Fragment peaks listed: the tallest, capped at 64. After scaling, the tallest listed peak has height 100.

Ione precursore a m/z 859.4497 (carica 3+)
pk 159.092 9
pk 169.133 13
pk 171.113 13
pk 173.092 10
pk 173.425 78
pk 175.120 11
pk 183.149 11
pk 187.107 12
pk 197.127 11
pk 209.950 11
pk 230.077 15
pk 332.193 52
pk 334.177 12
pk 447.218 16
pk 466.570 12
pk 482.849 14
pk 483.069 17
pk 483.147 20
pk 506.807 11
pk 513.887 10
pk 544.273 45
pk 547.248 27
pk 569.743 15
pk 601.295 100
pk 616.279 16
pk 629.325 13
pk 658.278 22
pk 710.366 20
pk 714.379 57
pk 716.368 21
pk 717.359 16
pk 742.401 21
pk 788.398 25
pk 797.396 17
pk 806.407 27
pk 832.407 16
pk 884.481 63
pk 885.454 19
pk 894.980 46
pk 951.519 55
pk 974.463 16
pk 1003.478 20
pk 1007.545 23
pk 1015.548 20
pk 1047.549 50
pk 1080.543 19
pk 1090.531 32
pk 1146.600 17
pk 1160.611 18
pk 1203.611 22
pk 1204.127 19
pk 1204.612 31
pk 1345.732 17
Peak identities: 171.113 = b2; 187.107 = y2-NH3; 230.077 = DN internal; 332.193 = y4; 334.177 = LYG internal; 447.218 = y5; 544.273 = y6; 547.248 = b5; 601.295 = y7; 658.278 = b6-NH3; 714.379 = y8; 788.398 = b7; 884.481 = y10; 894.980 = y18++; 951.519 = y19++; 1015.548 = y20++; 1047.549 = y11; 1203.611 = y23++
Top hit: AVDNFQISIDKGQLYGLIGPN(deam)GAGK
Chance of being right: 0.98
Modifications: deamidation on N21
Formula: C115H182N30O37
Cleavages seen: 11 of 24

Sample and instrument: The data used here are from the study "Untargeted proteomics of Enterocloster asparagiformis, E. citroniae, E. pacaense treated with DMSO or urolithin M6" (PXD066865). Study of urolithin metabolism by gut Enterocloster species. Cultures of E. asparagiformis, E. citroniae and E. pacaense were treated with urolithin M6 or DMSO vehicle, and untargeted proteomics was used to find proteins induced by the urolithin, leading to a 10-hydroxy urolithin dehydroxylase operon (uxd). Conditions of this sample: material: cell lysate; treatment: vehicle (DMSO); time: 4 h. Enzymatic digestion was performed using trypsin. The measurements were made on Orbitrap Fusion.